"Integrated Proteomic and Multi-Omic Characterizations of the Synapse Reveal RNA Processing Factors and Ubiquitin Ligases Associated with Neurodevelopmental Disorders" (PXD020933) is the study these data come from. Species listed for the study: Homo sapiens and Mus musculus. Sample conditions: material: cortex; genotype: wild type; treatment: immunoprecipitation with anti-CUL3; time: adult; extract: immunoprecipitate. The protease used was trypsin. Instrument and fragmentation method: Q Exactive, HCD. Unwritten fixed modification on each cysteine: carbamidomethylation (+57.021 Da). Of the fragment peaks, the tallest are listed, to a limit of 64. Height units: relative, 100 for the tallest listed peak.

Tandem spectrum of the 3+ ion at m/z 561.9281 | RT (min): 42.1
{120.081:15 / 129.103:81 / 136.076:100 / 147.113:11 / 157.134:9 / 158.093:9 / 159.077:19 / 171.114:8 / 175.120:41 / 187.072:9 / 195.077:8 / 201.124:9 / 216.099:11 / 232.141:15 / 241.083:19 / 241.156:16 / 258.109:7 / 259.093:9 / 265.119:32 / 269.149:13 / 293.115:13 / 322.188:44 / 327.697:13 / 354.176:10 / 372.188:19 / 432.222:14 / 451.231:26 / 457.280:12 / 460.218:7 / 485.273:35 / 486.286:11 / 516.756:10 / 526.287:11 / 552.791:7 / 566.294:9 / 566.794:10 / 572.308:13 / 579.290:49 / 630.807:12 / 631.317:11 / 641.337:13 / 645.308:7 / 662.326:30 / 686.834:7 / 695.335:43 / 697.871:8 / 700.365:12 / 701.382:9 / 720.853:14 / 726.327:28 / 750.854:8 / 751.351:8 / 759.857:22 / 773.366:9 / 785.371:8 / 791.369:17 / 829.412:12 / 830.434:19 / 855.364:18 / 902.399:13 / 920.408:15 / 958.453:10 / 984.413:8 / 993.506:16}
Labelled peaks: 175.12 is y1; 322.19 is y2; 451.23 is y3; 579.29 is y4; 726.33 is y5; 855.36 is y6; 984.41 is y7; 187.07 is b2; 372.19 is b4; 485.27 is b5; 572.31 is b6; 700.37 is b7; 829.41 is b8; 958.45 is b9; 158.09 is y1-NH3; 662.33 is y5-CH4SO; 791.37 is y6-CH4SO; 920.41 is y7-CH4SO; 354.18 is b4-H2O; 159.08 is a2; 457.28 is a5; 120.08 is imm(F)
Potential peptides:
  DAKGISQEQ[+0.9840]M[+15.9949]QEFR, high
Theoretical neutral mass: 1682.7570 Da; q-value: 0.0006; Observed mass: 1682.762 Da